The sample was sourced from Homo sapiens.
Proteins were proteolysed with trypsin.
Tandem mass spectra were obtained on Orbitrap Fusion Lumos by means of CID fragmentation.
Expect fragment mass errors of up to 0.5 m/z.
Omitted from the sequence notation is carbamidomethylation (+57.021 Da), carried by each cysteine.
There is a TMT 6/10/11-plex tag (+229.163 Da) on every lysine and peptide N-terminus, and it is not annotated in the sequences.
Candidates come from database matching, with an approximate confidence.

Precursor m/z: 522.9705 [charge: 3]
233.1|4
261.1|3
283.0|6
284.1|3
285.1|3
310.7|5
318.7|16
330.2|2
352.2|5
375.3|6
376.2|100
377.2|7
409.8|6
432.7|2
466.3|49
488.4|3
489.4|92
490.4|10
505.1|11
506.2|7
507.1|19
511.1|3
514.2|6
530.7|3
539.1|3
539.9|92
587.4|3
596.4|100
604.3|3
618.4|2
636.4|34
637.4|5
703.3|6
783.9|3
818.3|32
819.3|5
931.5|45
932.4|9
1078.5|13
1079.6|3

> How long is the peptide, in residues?
Residue count: 9.

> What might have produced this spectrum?
MQDVDLFIK (0.99)

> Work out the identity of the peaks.
318.7 -> y3++; 352.2 -> b4++; 375.3 -> y4++; 376.2 -> y1; 377.2 -> y1 iso1; 409.8 -> b5++; 432.7 -> y5++; 466.3 -> b6++; 489.4 -> y2; 490.4 -> y2 iso1; 539.9 -> y7++ or b7++; 596.4 -> b8++; 604.3 -> b3; 618.4 -> y3-H2O; 636.4 -> y3; 637.4 -> y3 iso1; 703.3 -> b4; 818.3 -> b5; 819.3 -> b5 iso1; 931.5 -> b6; 932.4 -> b6 iso1; 1078.5 -> b7 or y7

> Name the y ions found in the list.
y1, y2, y3, y4 and y5.

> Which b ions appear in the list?
b3, b4, b5, b6 and b8.